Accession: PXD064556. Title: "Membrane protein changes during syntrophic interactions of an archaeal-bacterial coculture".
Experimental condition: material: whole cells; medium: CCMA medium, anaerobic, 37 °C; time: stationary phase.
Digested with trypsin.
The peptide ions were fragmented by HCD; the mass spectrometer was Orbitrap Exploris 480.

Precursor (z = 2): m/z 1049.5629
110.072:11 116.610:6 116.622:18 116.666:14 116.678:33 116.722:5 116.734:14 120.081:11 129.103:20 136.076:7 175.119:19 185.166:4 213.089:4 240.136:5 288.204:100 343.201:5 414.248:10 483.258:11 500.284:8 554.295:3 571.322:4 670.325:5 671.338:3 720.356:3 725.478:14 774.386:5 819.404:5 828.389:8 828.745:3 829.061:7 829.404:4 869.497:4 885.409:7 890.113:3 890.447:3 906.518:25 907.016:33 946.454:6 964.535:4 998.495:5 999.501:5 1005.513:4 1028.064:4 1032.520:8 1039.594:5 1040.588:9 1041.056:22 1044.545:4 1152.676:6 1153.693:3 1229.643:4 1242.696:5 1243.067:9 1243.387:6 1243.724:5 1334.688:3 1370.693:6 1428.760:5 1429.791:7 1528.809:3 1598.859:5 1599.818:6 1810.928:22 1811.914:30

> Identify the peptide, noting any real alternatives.
* GNDQVRFELAVNALAPDLR - high

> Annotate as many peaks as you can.
Imm-F 120.081, y1 175.119, int PD 213.089, y2 288.204, y4-NH3 483.258, y4 500.284, y5-NH3 554.295, y5 571.322, b6 670.325, y8 869.497, y16^2+ 906.518, y16^2+ 13C 907.016, b8 946.454, y10 1039.594, parent-NH3^2+ 1041.056, y11 1152.676, b11 1229.643, y13 1428.760, b15 1598.859, b17 1810.928
Probably mixed in: LRELMHLGNMMHSHALHFYYLAAPDFVLGPDSDPAAR (4+), giving y4 414.248, y8 828.389, y9 885.409, y10 998.495